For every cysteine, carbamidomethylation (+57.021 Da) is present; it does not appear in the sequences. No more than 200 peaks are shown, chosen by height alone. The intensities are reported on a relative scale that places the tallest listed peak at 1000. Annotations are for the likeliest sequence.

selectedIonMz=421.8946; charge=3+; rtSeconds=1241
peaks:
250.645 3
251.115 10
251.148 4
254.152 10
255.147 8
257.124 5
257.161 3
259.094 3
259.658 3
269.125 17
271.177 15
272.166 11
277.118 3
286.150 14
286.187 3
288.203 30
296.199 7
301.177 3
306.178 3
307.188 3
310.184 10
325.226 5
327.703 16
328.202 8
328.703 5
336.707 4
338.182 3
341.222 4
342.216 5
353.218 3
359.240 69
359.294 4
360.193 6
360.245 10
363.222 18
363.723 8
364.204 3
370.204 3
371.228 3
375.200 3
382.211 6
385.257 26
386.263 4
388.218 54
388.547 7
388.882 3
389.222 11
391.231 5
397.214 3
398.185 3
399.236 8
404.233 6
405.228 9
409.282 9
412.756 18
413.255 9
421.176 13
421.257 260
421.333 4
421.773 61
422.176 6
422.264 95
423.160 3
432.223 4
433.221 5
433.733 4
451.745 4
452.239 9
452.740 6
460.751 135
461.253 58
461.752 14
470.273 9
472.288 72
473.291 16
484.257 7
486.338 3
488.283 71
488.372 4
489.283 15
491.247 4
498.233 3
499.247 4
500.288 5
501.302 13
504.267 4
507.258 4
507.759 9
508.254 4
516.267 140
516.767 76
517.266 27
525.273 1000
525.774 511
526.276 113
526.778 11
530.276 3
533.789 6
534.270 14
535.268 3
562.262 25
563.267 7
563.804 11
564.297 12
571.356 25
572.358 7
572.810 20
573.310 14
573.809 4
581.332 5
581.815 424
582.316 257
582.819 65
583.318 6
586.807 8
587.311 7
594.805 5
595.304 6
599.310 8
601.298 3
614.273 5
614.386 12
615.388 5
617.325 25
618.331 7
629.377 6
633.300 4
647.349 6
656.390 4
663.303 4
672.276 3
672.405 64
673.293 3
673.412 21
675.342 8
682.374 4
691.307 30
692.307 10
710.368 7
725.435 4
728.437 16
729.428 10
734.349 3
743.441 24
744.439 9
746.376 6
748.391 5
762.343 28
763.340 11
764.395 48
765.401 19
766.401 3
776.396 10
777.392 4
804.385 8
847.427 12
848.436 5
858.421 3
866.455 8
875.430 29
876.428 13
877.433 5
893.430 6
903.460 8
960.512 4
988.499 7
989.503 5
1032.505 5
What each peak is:
mz,ion
525.273,y8 2+
525.774,y8 2+ isotope
581.815,y9 2+
582.316,y9 2+ isotope
516.267,y8-H2O 2+
460.751,y7 2+
526.276,y8 2+ 2nd isotope
516.767,y8-H2O 2+ isotope
472.288,a4
488.283,y4
359.240,y3
582.819,y9 2+ 2nd isotope
461.253,y7 2+ isotope
764.395,y6
288.203,y2
517.266,y8-H2O 2+ 2nd isotope
617.325,y5
562.262,internal-ERFE
572.810,y9-H2O 2+
765.401,y6 isotope
473.291,a4 isotope
271.177,y2-NH3
489.283,y4 isotope
461.752,y7 2+ 2nd isotope
286.150,internal-ER
573.310,y9-H2O 2+ isotope
526.778,y8 2+ 3rd isotope
776.396,b6
360.245,y3 isotope
452.239,y7-NH3 2+
470.273,y4-H2O
599.310,y5-H2O
399.236,internal-LER
618.331,y5 isotope
563.267,internal-ERFE isotope
647.349,b5
583.318,y9 2+ 3rd isotope
452.740,y7-NH3 2+ isotope
500.288,b4
1032.505,y8-NH3
433.221,internal-ERF
342.216,y3-NH3
451.745,y7-H2O 2+
573.809,y9-H2O 2+ 2nd isotope
777.392,b6 isotope
277.118,internal-FE
766.401,y6 2nd isotope
259.094,internal-EE
250.645,b4 2+
Best hit: TLERFEEALR
Match confidence: confident, 99%
Other candidates: none
Theoretical neutral mass: 1262.6619 Da
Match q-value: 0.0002
Precursor neutral mass: 1262.662 Da
Termini: one end was not made by the enzyme
Order taken from the database: L9-R10

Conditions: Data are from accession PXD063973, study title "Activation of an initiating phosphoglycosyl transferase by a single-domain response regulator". Species sampled: Myxococcus xanthus DK 1622. Sample conditions: strain: DK1622 background; material: cells. Digestion protease: trypsin. Spectra were recorded on Orbitrap Exploris 480 using HCD fragmentation.